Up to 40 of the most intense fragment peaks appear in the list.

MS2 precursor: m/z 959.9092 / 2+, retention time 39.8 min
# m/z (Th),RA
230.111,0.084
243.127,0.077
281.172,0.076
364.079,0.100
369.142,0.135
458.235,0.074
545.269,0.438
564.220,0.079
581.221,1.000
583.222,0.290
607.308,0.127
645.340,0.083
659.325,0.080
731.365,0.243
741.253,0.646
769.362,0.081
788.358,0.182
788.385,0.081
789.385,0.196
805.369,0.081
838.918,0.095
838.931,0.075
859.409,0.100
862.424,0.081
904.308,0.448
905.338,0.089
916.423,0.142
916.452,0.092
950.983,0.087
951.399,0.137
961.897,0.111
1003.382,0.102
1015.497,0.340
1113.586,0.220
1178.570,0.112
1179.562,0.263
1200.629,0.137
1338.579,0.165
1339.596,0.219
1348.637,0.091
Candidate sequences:
  FVFHQEQVYC(cam)PDC(triox)AK, probability 0.75
Observed mass: 1917.804 Da
Annotated peaks: 581.221 [y5] | 741.253 [y6] | 904.308 [y7] | 1015.497 [b8] | 1338.579 [b10] | 916.423 [b7] | 951.399 [precursor-17^2] | 369.142 [y3] | 1178.570 [b9] | 1003.382 [y8] | 364.079 [internal PDC(triox)] | 659.325 [b5]

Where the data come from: Sample species: Homo sapiens. Conditions of this sample: material: esophagogastric junction tissue. Digest: trypsin. The instrument used was autoflex.